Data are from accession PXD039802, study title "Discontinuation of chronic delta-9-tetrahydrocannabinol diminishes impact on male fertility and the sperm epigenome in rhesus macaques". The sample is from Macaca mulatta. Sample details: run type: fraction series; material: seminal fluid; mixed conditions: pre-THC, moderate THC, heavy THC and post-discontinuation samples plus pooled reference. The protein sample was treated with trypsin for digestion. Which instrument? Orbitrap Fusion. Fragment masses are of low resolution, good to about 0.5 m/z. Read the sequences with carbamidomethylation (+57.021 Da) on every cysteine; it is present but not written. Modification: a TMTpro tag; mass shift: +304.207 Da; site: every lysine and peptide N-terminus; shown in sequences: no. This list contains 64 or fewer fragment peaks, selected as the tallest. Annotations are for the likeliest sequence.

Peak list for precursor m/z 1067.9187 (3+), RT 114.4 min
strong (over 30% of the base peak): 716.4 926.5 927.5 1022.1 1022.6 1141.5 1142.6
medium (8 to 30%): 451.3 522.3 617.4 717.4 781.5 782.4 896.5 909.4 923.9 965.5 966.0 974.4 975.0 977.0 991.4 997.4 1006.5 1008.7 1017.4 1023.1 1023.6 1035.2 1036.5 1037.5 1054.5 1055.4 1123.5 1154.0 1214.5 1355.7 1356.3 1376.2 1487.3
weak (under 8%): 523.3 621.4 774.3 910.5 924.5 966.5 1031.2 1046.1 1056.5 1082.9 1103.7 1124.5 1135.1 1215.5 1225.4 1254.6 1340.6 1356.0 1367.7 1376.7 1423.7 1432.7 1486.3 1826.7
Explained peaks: 451.3 [y1+ +K] | 522.3 [y2+ +A] | 621.4 [y3+ +V] | 781.5 [y4+ +C] | 896.5 [y5+ +D] | 997.4 [y6+ +T] | 1054.5 [y7+ +G] | 1141.5 [y8+ +S] | 1254.6 [y9+ +I] | 1355.7 [y10+ +T] | 617.4 [b3+ +AQL] | 716.4 [b4+ +V] | 926.5 [b6+ +PL] | 923.9 [b14++] | 974.4 [b15++ +T] | 1031.2 [b16++ +I] | 1154.0 [b19++ +SGT] | 1376.2 [b23++] | 1036.5 [y7-H2O+] | 1123.5 [y8-H2O+] | 909.4 [b6-NH3+] | 965.5 [b15-H2O++] | 1022.1 [b16-H2O++] | 523.3 [y2+ 13C] | 717.4 [b4+ 13C] | 927.5 [b6+ 13C] | 1037.5 [y7-H2O+ 13C] | 1055.4 [y7+ 13C] | 1142.6 [y8+ 13C]
ID: AQLVPLPPSTYVEFTISGTDCVAK
Confidence: high, 99%
Other candidates: nothing close
PTMs: only the fixed ones
Elemental formula: C133[13C]14H235N29[15N]4O43S
Monoisotopic mass: 3200.7288 Da
Error: +1.7 ppm
Cleavages seen: 13 of 23
Stretches of unproven order: A1-L3, P5-L6, P7-F14